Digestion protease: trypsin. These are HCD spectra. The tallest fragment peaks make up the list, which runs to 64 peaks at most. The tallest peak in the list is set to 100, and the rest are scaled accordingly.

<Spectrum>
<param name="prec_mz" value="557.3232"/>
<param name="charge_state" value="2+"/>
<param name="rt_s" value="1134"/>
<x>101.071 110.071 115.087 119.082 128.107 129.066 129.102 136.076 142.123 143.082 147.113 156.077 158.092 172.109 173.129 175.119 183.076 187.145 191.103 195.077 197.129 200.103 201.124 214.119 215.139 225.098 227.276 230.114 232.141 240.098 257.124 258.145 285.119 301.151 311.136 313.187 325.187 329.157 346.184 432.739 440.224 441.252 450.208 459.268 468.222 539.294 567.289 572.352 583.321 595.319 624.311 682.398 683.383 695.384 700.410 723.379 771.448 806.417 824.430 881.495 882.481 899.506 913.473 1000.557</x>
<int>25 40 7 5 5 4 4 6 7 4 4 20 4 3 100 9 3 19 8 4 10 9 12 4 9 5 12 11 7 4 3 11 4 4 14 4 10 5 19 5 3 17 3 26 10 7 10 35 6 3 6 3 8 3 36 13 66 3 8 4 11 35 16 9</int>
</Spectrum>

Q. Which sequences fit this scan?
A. LTQAQLINGR
How sure: 0.99

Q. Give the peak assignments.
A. Imm-Q at 101.071, y(1)-NH3 at 158.092, int QA-CO at 172.109, y(1) at 175.119, a(2) at 187.145, b(2)-H2O at 197.129, int QA at 200.103, b(2) at 215.139, int TQ at 230.114, y(2) at 232.141, int TQA at 301.151, int AQL at 313.187, b(3)-H2O at 325.187, y(3)-NH3 at 329.157, y(3) at 346.184, y(4) at 459.268, y(5) at 572.352, y(6)-NH3 at 683.383, y(6) at 700.410, y(7) at 771.448, y(8)-NH3 at 882.481, y(8) at 899.506, y(9) at 1000.557

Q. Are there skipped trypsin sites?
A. None present.

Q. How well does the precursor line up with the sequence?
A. The m/z should be 557.3224 in theory, so the error is +1.5 ppm.

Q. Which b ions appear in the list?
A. b2.

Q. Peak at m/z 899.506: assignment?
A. The m/z 899.506 peak is y(8), meaning the last 8 residues (QAQLINGR), charge 1+.